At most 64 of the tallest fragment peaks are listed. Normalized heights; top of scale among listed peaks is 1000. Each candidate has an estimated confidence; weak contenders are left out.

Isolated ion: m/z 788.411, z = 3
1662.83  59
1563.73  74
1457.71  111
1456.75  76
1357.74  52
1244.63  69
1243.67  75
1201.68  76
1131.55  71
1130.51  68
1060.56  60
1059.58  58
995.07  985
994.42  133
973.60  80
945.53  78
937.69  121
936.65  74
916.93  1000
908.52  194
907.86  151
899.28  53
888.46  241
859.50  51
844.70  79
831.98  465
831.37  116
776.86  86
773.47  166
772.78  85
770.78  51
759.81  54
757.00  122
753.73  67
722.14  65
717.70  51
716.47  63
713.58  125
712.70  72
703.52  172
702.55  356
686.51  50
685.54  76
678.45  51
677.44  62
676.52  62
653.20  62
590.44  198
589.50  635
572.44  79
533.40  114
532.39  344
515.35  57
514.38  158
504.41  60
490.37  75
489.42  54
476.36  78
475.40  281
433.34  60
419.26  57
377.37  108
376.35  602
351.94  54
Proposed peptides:
1) VTFALPDDAETEDTGVLNVK[TMT6plex] (confidence 0.90)
Chemical formula: C101[13C]4H168N23[15N]O37; Theoretical neutral mass: 2362.2107 Da; Backbone bonds with an ion: 8 of 19; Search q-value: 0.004; From protein: U3 small nucleolar ribonucleoprotein protein MPP10 (MPHOSPH10, O00566); Residues: 331-350; Protein's organism: Homo sapiens; Observed mass: 2362.211 Da; Order not shown by the fragments: V1-A4, P6-D8, A9-E10, T11-V16
Labelled peaks:
916.93	y15^2
589.50	y3
376.35	y1
702.55	y4
532.39	b5
475.40	y2
590.44	y3+i
703.52	y4+i
514.38	b5-H2O
907.86	y15-H2O^2 or y15-NH3^2
994.42	b19^2
831.37	b16^2
533.40	b5+i
377.37	y1+i
772.78	b15-H2O^2
476.36	y2+i
685.54	y4-NH3
716.47	a7
653.20	y10^2
504.41	a5
1059.58	b10
419.26	b4
515.35	b5-H2O+i
351.94	y4^2
859.50	b8

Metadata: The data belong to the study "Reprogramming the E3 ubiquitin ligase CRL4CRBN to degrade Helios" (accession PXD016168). The sample analysed here came from Homo sapiens. Experimental condition: run type: fraction series; strain: Jurkat; material: cells; health: T-cell acute lymphoblastic leukemia cell line; time: 4 hours; tmt channels: vehicle (DMSO) x3, ALV1 1 µM, ALV2 1 µM; fraction: 13. Digestion enzyme: trypsin. Recorded with CID fragmentation (instrument: Orbitrap Fusion Lumos). The fragment scans are low resolution (about ±0.5 m/z).